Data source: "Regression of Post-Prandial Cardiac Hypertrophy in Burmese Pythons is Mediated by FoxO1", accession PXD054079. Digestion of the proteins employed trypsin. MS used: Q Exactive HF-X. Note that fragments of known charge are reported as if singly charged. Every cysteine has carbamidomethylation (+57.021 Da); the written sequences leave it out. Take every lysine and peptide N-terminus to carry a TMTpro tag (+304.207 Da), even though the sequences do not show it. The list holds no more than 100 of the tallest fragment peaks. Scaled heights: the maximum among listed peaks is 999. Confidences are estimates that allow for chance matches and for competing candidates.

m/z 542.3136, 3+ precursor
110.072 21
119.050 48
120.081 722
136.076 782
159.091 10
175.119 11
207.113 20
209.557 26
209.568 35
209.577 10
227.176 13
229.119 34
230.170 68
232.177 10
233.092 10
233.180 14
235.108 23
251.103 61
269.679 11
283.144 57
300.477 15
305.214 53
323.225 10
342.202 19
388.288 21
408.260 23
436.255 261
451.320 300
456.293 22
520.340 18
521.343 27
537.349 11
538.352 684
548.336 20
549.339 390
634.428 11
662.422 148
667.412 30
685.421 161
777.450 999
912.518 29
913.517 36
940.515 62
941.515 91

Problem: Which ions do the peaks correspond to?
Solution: y1 +K at 451.32; y2 +S at 538.35; y2 2+ at 269.68; y3 +F at 685.42; b1 +M at 436.26; b2 +L at 549.34; b3 +L at 662.42; b4 +D at 777.45; b5 +Y at 940.52; y2-H2O at 520.34; y3-H2O at 667.41; a1 at 408.26; a2 at 521.34; a3 at 634.43; a5 at 912.52; internal-FS-CO at 207.11; internal-LL at 227.18; internal-LD at 229.12; internal-FS at 235.11; internal-LLD at 342.20; imm F at 120.08; imm Y at 136.08; whole tag at 305.21

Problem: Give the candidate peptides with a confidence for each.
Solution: MLLDYFSK (99%)

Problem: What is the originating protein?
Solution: Glutathione S-transferase omega (GSTO1, A0A9F2WIB7), residues 115 to 122.

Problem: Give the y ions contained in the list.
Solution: y1, y2 and y3.

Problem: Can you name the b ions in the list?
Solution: b1, b2, b3, b4 and b5.